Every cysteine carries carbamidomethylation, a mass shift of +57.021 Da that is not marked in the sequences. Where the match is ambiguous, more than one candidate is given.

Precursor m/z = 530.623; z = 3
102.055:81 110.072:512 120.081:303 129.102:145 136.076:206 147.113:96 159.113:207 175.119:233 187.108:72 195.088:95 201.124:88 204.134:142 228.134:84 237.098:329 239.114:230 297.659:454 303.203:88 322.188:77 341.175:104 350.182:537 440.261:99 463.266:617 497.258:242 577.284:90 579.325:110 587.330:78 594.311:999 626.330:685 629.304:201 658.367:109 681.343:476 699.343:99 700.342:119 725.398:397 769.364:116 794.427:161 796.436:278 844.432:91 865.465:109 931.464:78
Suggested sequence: [Acetyl]-GHLLYVALSPGQHR
Chance of being right: 99%
Modifications: acetylation on the N-terminus; Elemental formula: C72H112N22O19; Monoisotopic mass: 1588.8474 Da; Share of listed intensity explained: 71%; Bond coverage: 10 of 13; Protein match: Phosphoribosylformylglycinamidine synthase (PFAS, O15067); Protein's organism: Homo sapiens; Order not shown by the fragments: G1-H2, G11-H13
Peak annotations: 110.072: immonium H, 136.076: immonium Y, 175.119: y1, 201.124: internal LS, 237.098: b2, 297.659: y5++, 322.188: a3, 341.175: y6++, 350.182: b3, 463.266: b4, 497.258: y4, 577.284: y5-NH3, 594.311: y5, 626.330: b5, 681.343: y6, 725.398: b6, 794.427: y7, 796.436: b7, 865.465: y8

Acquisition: Species of origin: Homo sapiens. Digestion was done with trypsin. The data were collected using HCD fragmentation.